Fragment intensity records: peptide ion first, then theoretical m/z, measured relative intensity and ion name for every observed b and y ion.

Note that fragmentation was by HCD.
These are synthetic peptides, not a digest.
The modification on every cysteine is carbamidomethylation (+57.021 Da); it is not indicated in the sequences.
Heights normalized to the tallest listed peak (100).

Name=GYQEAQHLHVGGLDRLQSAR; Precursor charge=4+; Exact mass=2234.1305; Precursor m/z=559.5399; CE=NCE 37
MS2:
175.12 [16] = y1
221.09 [11] = b2
246.16 [2] = y2
333.19 [2] = y3
349.15 [4] = b3
365.72 [20] = y6(2+)
436.91 [9] = y12(3+)
461.25 [4] = y4
474.60 [2] = y13(3+)
508.29 [5] = y9(2+)
520.29 [17] = y14(3+)
536.80 [65] = y10(2+)
574.33 [6] = y5
586.33 [56] = y11(2+)
586.66 [15] = y16(3+)
629.67 [11] = y17(3+)
654.86 [100] = y12(2+)
672.36 [3] = y18(3+)
711.40 [60] = y13(2+)
730.43 [7] = y6
779.93 [37] = y14(2+)
843.96 [4] = y15(2+)
879.48 [8] = y16(2+)
//

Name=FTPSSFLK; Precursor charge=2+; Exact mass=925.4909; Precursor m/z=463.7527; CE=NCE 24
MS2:
147.11 [1] = y1
249.12 [31] = b2
260.20 [1] = y2
339.69 [75] = y6(2+)
390.22 [3] = y7(2+)
407.27 [1] = y3
494.30 [2] = y4
581.33 [4] = y5
678.38 [100] = y6
779.43 [3] = y7
//

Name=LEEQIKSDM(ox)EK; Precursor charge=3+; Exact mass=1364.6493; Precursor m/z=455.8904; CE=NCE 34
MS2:
147.11 [32] = y1
212.10 [6] = y3(2+)
243.13 [28] = b2
276.16 [6] = y2
377.18 [12] = y6(2+)
423.19 [19] = y3
497.75 [15] = y8(2+)
500.24 [9] = b4
538.22 [11] = y4
545.76 [5] = b9(2+)
562.27 [60] = y9(2+)
625.25 [60] = y5
626.79 [100] = y10(2+)
753.34 [64] = y6
866.43 [26] = y7
//

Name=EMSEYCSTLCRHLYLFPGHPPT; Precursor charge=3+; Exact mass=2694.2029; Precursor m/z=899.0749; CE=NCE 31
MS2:
217.12 [19] = y2
261.09 [5] = b2
314.17 [100] = y3
605.30 [7] = y6
717.89 [2] = y12(2+)
752.37 [3] = y7
777.81 [3] = b12(2+)
834.35 [5] = b13(2+)
915.88 [6] = b14(2+)
948.48 [3] = y16(2+)
972.43 [8] = b15(2+)
1028.50 [11] = y17(2+)
1028.52 [11] = y9
1045.96 [3] = b16(2+)
1191.53 [10] = b19(2+)
1218.07 [3] = y20(2+)
//

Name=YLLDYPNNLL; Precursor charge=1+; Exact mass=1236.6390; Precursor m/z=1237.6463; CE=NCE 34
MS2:
245.19 [4] = y2
277.15 [69] = b2
359.23 [8] = y3
390.24 [10] = b3
473.27 [4] = y4
505.27 [49] = b4
570.32 [100] = y5
668.33 [8] = b5
733.39 [19] = y6
879.42 [2] = b7
993.47 [4] = b8
1106.55 [3] = b9
//

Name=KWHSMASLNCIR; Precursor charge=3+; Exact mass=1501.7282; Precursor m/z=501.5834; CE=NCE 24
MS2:
175.12 [7] = y1
281.64 [6] = y4(2+)
288.20 [6] = y2
335.66 [12] = b5(2+)
338.18 [8] = y5(2+)
371.18 [40] = b6(2+)
414.69 [35] = b7(2+)
448.23 [29] = y3
452.24 [6] = b3
471.24 [36] = b8(2+)
528.26 [5] = b9(2+)
562.28 [100] = y4
594.78 [5] = y10(2+)
608.27 [5] = b10(2+)
675.36 [27] = y5
687.82 [5] = y11(2+)
741.35 [6] = b6
762.39 [45] = y6
828.38 [12] = b7
833.43 [34] = y7
//

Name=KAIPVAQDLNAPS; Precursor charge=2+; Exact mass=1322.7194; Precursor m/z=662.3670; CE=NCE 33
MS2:
106.05 [1] = y1
200.14 [2] = b2
203.10 [100] = y2
274.14 [7] = y3
290.69 [1] = b6(2+)
313.22 [18] = b3
354.72 [1] = b7(2+)
388.18 [1] = y4
410.28 [1] = b4
412.24 [1] = b8(2+)
468.78 [1] = b9(2+)
501.27 [1] = y5
509.34 [5] = b5
525.80 [1] = b10(2+)
561.32 [3] = b11(2+)
580.38 [4] = b6
708.44 [3] = b7
823.47 [6] = b8
936.55 [4] = b9
1011.51 [1] = y10
1050.59 [4] = b10
1121.63 [11] = b11
//

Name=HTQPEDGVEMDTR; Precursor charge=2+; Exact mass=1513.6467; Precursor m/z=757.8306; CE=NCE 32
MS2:
175.12 [5] = y1
239.11 [50] = b2
276.17 [88] = y2
367.17 [11] = b3
383.16 [1] = b7(2+)
391.19 [3] = y3
522.23 [8] = y4
574.75 [8] = y10(2+)
593.27 [2] = b5
651.28 [7] = y5
708.29 [6] = b6
750.35 [3] = y6
765.32 [1] = b7
807.37 [46] = y7
864.38 [2] = b8
922.39 [11] = y8
993.43 [2] = b9
1051.44 [4] = y9
1148.49 [100] = y10
1239.49 [12] = b11
1276.55 [20] = y11
1377.60 [23] = y12
//

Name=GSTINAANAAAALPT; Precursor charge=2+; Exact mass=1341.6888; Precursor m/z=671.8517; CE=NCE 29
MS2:
120.07 [2] = y1
217.12 [100] = y2
246.11 [1] = b3
330.20 [4] = y3
359.19 [1] = b4
544.27 [2] = b6
615.31 [3] = b7
728.39 [1] = y8
799.43 [1] = y9
800.39 [2] = b9
870.47 [1] = y10
871.43 [2] = b10
942.46 [3] = b11
1013.50 [4] = b12
1126.59 [2] = b13
//

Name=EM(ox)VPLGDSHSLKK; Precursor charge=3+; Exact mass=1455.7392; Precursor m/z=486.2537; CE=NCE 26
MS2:
147.11 [2] = y1
275.21 [1] = y2
277.09 [6] = b2
306.70 [1] = y5(2+)
350.21 [3] = y6(2+)
376.15 [2] = b3
388.29 [1] = y3
407.72 [1] = y7(2+)
436.24 [5] = y8(2+)
475.32 [1] = y4
492.78 [5] = y9(2+)
541.30 [100] = y10(2+)
590.84 [19] = y11(2+)
612.38 [1] = y5
655.82 [1] = b12(2+)
664.36 [1] = y12(2+)
699.41 [1] = y6
758.34 [1] = b7
814.44 [1] = y7
871.46 [5] = y8
984.55 [2] = y9
1081.60 [1] = y10
//

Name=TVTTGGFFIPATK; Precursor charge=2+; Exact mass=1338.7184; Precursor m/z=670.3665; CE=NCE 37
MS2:
147.11 [14] = y1
201.12 [100] = b2
248.16 [15] = y2
302.17 [12] = b3
319.20 [6] = y3
416.25 [98] = y4
529.33 [7] = y5
676.40 [3] = y6
880.49 [4] = y8
937.51 [11] = y9
1038.56 [4] = y10
1139.61 [5] = y11
//

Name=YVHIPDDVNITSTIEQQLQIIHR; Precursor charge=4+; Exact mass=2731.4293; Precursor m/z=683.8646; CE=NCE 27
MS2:
175.12 [5] = y1
263.14 [1] = b2
312.18 [9] = y2
390.25 [1] = y6(2+)
400.20 [10] = b3
420.70 [8] = b7(2+)
425.26 [10] = y3
470.23 [7] = b8(2+)
489.28 [1] = y12(3+)
513.28 [18] = b4
518.31 [2] = y8(2+)
522.96 [2] = y13(3+)
527.25 [17] = b9(2+)
538.35 [6] = y4
560.65 [1] = y14(3+)
582.83 [10] = y9(2+)
583.80 [7] = b10(2+)
634.32 [5] = b11(2+)
639.37 [11] = y10(2+)
666.40 [9] = y5
689.89 [17] = y11(2+)
733.41 [59] = y12(2+)
779.49 [5] = y6
783.93 [100] = y13(2+)
840.39 [16] = b7
897.50 [19] = y15(2+)
907.55 [4] = y7
939.46 [16] = b8
1035.61 [4] = y8
1053.50 [33] = b9
1164.65 [5] = y9
1166.58 [4] = b10
1277.73 [1] = y10
//

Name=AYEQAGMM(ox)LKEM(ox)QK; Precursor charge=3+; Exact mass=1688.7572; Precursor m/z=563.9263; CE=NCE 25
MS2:
147.11 [1] = y1
235.11 [29] = b2
275.17 [1] = y2
364.15 [7] = b3
470.24 [4] = y7(2+)
492.21 [3] = b4
535.76 [3] = y8(2+)
551.25 [2] = y4
563.25 [2] = b5
564.27 [54] = y9(2+)
599.79 [45] = y10(2+)
663.81 [39] = y11(2+)
679.34 [2] = y5
728.34 [100] = y12(2+)
792.43 [1] = y6
809.87 [6] = y13(2+)
939.46 [1] = y7
1127.53 [1] = y9
//

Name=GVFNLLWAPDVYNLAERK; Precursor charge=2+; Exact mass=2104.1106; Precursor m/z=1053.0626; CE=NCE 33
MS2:
147.11 [1] = y1
157.10 [3] = b2
303.21 [8] = y2
304.17 [7] = b3
418.21 [12] = b4
503.29 [17] = y4
531.29 [23] = b5
602.82 [7] = y10(2+)
616.38 [8] = y5
638.34 [3] = y11(2+)
644.38 [10] = b6
730.42 [5] = y6
731.38 [3] = y12(2+)
787.92 [2] = y13(2+)
830.46 [6] = b7
844.46 [1] = y14(2+)
893.48 [7] = y7
901.48 [8] = y15(2+)
901.49 [8] = b8
992.55 [27] = y8
1107.58 [4] = y9
1204.63 [100] = y10
1275.67 [70] = y11
1461.75 [68] = y12
1574.83 [27] = y13
1687.92 [3] = y14
1801.96 [1] = y15
//